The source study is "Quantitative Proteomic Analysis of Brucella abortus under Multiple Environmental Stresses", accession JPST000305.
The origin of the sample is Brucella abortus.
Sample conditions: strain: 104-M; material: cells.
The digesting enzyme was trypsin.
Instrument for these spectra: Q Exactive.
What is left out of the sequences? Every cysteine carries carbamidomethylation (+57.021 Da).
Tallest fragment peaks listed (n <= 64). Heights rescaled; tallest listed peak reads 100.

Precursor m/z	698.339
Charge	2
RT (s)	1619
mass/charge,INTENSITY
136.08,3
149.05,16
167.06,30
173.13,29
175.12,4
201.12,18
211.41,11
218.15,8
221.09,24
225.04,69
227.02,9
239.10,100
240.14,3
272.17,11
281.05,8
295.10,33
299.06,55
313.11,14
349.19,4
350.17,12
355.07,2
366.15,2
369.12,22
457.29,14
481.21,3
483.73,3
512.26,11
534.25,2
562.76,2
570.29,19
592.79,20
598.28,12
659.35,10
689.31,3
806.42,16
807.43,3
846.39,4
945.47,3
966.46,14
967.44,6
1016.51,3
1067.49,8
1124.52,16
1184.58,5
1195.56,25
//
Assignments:
* 175.12 = y1 +R
* 272.17 = y2 +P
* 457.29 = y4 +GK
* 659.35 = y6 +SD
* 806.42 = y7 +F
* 966.46 = y8 +C
* 483.73 = y8 2+
* 1067.49 = y9 +T
* 534.25 = y9 2+
* 1195.56 = y11 +AG
* 598.28 = y11 2+
* 201.12 = b2 +SI
* 1124.52 = b11
* 562.76 = b11 2+
* 173.13 = a2
Sequence: SIAGTCFSDGKPR
How sure: confident
Modifications: only the fixed ones
Chemical formula: C58H94N18O20S
Monoisotopic mass: 1394.6612 Da
Intensity explained: 27%
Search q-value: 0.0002
From protein: D-3-phosphoglycerate dehydrogenase (serA-1, Q57BJ5)
Observed mass: 1394.663 Da
Residues the ladder does not order: S1-I2, A3-G4, S8-D9, G10-K11